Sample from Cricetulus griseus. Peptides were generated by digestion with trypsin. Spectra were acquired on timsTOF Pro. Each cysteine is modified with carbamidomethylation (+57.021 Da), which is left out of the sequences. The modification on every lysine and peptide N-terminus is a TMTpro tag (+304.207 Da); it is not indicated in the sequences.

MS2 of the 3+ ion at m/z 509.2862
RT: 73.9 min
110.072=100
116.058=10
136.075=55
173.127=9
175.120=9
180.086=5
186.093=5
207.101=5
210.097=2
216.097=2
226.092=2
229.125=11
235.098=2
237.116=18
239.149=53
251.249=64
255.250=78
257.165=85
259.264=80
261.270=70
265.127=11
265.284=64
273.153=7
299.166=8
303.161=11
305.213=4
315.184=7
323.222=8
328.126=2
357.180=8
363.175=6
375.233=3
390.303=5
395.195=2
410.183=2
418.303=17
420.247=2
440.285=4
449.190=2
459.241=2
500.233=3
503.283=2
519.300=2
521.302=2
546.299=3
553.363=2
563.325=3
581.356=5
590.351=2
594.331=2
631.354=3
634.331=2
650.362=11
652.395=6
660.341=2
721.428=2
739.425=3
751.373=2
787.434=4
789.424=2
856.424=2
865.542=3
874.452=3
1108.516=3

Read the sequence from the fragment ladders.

Precursor at m/z 509.2862 and 3+, hence neutral mass 1524.837 Da.

y ladder, read from the C-terminal end, beginning with water plus a proton (19.018):
y1 175.120: +156.102 = R
y(n) 563.325: +388.205 = an open gap
y(n) 650.362: +87.037 = S
y(n) 787.434: +137.072 = H
y(n) 874.452: +87.018 = S
Gap from the last y ion to MH+: 651.39 = an open gap

b ladder, starting at 1.007 for a proton, read from the N-terminus:
b1 418.303: +417.296 = L/I with the terminal +304.21
b2 581.356: +163.053 = Y
b3 652.395: +71.039 = A
b4 739.425: +87.030 = S

So far the sequence reads LYASHS{388.205}R, with masses in place of the unread parts. L is written for L/I.

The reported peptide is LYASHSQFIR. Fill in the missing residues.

388.205: QFI, 388.211 by calculation
The whole peptide comes to 1524.837 Da, against 1524.837 measured.

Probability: 99%
Peak assignments: 110.072: immonium H, 136.075: immonium Y, 418.303: b1, 650.362: y5, 175.120: y1, 652.395: b3, 390.303: a1, 581.356: b2, 305.213: tag ion, 787.434: y6, 739.425: b4, 563.325: y4, 546.299: b7^2, 874.452: y7, 721.428: b4-H2O, 553.363: a2, 503.283: p-H2O^3